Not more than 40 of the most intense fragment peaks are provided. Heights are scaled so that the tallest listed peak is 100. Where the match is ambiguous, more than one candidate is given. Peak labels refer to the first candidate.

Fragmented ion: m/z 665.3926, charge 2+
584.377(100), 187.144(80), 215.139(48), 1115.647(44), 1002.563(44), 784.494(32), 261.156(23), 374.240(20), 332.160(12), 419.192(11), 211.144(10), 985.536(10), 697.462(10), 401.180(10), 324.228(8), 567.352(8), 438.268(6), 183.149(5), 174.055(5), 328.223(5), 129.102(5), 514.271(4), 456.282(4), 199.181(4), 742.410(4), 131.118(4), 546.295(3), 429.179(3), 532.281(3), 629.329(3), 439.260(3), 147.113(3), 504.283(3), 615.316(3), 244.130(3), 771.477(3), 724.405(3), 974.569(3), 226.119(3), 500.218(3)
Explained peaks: y1 = 147.113, y2 = 261.156, y3 = 374.240, y5 = 584.377, y6 = 697.462, y7 = 784.494, y8 = 1002.563, y9 = 1115.647, b2 = 215.139, b3 = 328.223, b4 = 546.295, y1-H2O = 129.102, y2-NH3 = 244.130, y5-NH3 = 567.352, y8-NH3 = 985.536, b5-H2O = 615.316, a2 = 187.144, int IP-CO = 183.149, int IP = 211.144, int IPI = 324.228, int IW(diox) = 332.160, int IW(diox)S-H2O = 401.180, int IW(diox)S = 419.192, int PIIN = 438.268, int LIW(diox)S = 532.281
Ranked matches: {"TLIW(diox)SIPIINK": "very likely, 90%"}
PTMs: dioxidation on W4
Molecular formula: C63H104N14O17
Intensity explained: 91%
Protein: Coatomer subunit delta (LOC113505136, A0A7E5WRU4)

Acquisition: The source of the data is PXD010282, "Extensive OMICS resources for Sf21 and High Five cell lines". The study covers Spodoptera frugiperda and Trichoplusia ni. Recorded for this sample: strain: High Five; material: cells; extract: tryptic peptides, high pH reversed-phase prefractionated; method: MaxQuant Andromeda peak list, HCD FTMS. The enzyme used for digestion was trypsin. The peak lists were processed by MaxQuant, which moves fragments of known charge to their 1+ m/z.